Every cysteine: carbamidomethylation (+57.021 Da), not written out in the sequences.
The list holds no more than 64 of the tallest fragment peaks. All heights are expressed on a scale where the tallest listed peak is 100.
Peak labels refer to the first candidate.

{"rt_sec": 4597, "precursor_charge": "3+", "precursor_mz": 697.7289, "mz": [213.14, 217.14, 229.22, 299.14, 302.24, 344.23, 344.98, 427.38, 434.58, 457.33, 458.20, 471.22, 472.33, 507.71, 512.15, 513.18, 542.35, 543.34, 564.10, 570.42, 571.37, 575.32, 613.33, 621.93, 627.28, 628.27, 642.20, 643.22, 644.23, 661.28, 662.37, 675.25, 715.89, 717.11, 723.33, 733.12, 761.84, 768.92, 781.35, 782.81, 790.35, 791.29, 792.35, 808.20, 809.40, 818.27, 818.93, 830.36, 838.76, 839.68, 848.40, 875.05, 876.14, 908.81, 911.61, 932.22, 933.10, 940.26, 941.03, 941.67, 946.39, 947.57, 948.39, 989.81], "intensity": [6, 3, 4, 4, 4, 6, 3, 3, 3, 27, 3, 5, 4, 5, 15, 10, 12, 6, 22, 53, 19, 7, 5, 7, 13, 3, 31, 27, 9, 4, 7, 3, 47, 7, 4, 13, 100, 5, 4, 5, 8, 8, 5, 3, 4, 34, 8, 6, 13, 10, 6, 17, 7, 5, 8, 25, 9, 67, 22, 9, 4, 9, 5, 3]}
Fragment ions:
575.32  y5+
733.12  y13++
761.84  y14++
818.27  y15++
940.26  y17++
989.81  y18++
213.14  b2+
344.23  b3+
457.33  b4+
570.42  b5+
542.35  a5+
627.28  b6+ or y17+++
458.20  b4+ isotope
571.37  b5+ isotope
Candidates, best first:
#1 LVMLLGGFDSIRDVIAFPK (very likely, 90%)
Formula: C98H159N23O25S
Calculated mass: 2090.1598 Da
Precursor mass error: +2.4 ppm
Explained intensity: 45%
Bonds covered: 7 of 18
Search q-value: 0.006
Source protein: Aspartate--tRNA(Asp/Asn) ligase (aspS, U1FEL5)
Residues: 541-559
Organism: Cutibacterium granulosum

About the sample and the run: Species: Cutibacterium granulosum DSM 20700. The protease used was trypsin. Fragment spectra were generated by CID and measured on Orbitrap Fusion Lumos. MS2 resolution: low (0.5 m/z tolerance).